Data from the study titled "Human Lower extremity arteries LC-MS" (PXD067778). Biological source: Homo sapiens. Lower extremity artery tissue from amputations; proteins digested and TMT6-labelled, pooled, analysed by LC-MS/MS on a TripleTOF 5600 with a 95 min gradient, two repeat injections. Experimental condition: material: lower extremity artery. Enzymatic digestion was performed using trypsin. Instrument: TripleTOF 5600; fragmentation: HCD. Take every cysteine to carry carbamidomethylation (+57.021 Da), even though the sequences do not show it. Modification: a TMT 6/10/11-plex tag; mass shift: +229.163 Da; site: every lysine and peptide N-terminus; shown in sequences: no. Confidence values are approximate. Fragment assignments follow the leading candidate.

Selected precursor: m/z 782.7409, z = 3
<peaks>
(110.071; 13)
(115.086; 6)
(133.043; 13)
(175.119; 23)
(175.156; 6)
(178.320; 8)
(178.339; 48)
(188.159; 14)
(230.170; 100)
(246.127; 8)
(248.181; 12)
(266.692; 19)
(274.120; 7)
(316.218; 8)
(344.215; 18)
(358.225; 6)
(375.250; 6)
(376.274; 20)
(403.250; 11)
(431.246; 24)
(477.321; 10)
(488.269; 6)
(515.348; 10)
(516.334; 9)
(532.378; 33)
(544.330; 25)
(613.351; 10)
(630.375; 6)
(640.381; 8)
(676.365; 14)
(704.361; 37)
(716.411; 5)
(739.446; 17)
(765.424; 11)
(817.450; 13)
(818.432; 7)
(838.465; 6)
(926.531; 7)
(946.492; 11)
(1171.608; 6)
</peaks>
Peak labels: y1 175.12; y2 532.38; y2++ 266.69; y6 926.53; b1 344.22; b2 431.25; b3 544.33; b4 704.36; b5 817.45; b6 946.49; y2-NH3 515.35; y3-NH3 630.38; y5-NH3 838.47; a1 316.22; a2 403.25; a3 516.33; a4 676.37; internal LC-CO 246.13; internal LC 274.12; imm H 110.07; imm C(cam) 133.04; cleaved tag 230.17
Potential peptides: {"NSLCIENSCIAAHDKR": "99%"}
PTMs: only the fixed ones; Molecular formula: C91[13C]8H166N28[15N]2O31S2; Precursor error: +1.0 ppm; Intensity explained: 67%; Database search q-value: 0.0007; Protein match: Transforming growth factor-beta-induced protein ig-h3 (TGFBI, Q15582); Order taken from the database: N7-I10, A11-D14